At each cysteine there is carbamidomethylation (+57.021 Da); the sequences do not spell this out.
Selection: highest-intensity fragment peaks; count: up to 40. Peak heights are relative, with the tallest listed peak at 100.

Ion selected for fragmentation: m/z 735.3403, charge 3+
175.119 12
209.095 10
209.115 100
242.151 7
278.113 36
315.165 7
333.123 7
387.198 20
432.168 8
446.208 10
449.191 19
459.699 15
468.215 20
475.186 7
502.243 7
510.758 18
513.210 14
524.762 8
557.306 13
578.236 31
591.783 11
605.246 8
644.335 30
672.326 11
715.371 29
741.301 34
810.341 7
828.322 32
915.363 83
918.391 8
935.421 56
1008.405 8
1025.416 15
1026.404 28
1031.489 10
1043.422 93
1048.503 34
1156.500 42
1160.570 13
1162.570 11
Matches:
  YNVDKSNNIIQSSYENCR (very strong, 99%)
PTMs: only the fixed ones | Molecular formula: C91H142N28O34S | Calculated monoisotopic mass: 2202.9964 Da | Error: +1.2 ppm | Bonds covered: 10 of 17 | Measured neutral mass: 2202.999 Da | Stretches of unproven order: Y1-N2, V3-N8, N16-C17
Fragment ions:
175.12: y1
242.15: internal IQ
278.11: b2
432.17: y3-NH3
449.19: y3
459.70: b8-NH3^2
468.22: b8^2
475.19: b4-NH3
513.21: y8-H2O^2
524.76: b9^2
578.24: y4
741.30: y5
828.32: y6
915.36: y7
918.39: b8-NH3
935.42: b8
1025.42: y8-H2O
1026.40: y8-NH3
1031.49: b9-NH3
1043.42: y8
1048.50: b9
1156.50: y9

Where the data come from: The sample analysed here came from Plasmodium berghei anka. The sample: strain: ANKA; extract: immunoprecipitation (on-bead digest). Instrument for these spectra: Q Exactive HF.